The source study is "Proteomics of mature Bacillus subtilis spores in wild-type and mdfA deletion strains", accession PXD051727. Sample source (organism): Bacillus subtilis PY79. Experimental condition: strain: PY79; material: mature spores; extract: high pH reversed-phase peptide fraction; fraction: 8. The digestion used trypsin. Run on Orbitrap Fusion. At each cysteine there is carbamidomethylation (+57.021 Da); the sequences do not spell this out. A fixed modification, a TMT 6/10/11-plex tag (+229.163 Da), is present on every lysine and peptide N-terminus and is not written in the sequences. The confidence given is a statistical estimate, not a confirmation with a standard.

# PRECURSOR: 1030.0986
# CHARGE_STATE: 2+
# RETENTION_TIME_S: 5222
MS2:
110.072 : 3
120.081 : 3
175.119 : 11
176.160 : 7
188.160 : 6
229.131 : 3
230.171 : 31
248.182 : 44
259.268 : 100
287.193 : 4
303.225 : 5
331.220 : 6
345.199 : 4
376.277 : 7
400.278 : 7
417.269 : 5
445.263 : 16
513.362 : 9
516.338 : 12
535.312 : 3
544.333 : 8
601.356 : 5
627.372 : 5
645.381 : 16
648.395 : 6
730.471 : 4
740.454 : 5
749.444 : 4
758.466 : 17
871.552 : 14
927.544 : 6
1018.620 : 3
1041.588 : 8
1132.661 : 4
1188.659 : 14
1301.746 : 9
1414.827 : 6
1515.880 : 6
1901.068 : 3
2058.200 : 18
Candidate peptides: {"TNVTLIFNANQALLAAR": 0.99}
Elemental formula: C89[13C]4H156N25[15N]O26; Theoretical neutral mass: 2058.1789 Da; Mass error: +1.8 ppm; Matched intensity: 49%; Backbone bonds with an ion: 9 of 16; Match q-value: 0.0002; Taxon: Bacillus subtilis
Matched peaks:
y1+ 175.119
y9+ 927.544
y10+ 1041.588
y11+ 1188.659
y12+ 1301.746
y13+ 1414.827
y14+ 1515.880
b1+ 331.220
b2+ 445.263
b3+ 544.333
b4+ 645.381
b5+ 758.466
b6+ 871.552
b7+ 1018.620
b8+ 1132.661
y2-NH3+ 229.131
y14-H2O++ 749.444
b4-H2O+ 627.372
b5-H2O+ 740.454
a1+ 303.225
a2+ 417.269
a3+ 516.338
a5+ 730.471
imm(F) 120.081
cleaved tag 230.171